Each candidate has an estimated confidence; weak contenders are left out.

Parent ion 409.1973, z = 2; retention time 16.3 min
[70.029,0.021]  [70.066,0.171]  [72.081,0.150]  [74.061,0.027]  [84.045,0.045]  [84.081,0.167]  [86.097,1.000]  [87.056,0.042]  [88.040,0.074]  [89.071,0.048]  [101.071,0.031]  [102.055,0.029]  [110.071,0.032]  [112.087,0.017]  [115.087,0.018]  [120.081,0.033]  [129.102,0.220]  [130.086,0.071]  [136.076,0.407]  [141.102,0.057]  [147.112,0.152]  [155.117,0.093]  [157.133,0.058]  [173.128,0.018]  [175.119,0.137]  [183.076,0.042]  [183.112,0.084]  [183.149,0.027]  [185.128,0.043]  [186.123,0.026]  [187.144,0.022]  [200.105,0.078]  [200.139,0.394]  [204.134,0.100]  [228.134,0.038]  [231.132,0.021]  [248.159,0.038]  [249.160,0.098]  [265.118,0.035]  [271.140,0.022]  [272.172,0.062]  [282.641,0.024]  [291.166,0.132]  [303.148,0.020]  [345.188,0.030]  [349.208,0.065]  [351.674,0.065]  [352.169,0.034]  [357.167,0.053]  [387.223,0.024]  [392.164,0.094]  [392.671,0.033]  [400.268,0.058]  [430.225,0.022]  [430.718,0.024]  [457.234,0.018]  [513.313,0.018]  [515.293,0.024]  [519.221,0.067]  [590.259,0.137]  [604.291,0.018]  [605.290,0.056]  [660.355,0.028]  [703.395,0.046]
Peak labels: y1+ +K = 147.112; y2+ +G = 204.134; y3+ +S = 291.166; y4+ +C[+125.0477] = 519.221; y5+ +A = 590.259; b2+ +NI = 228.134; y1-H2O+ = 129.102; y1-NH3+ = 130.086; y2-H2O+ = 186.123; a1+ = 87.056; a2+ = 200.139; immonium K-NH3 = 84.081; immonium L/I = 86.097
Ranking: {"NIAC[+125.0477]SGK": "near certain"}
Mods: N-ethylmaleimide on C4 | Molecular formula: C33H56N10O12S | Monoisotopic mass: 816.3800 Da | Share of listed intensity explained: 48% | Bonds covered: 5 of 6 | Protein's organism: Rattus norvegicus | Observed mass: 816.380 Da

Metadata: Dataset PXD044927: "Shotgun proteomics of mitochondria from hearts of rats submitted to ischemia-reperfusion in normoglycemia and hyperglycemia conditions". Taxonomy: Rattus norvegicus. The sample: material: cardiac mitochondria; treatment: ex vivo ischemia-reperfusion; medium: hyperglycemic Krebs-Henseleit buffer. Proteins were cut into peptides with trypsin. The instrument was Q Exactive HF.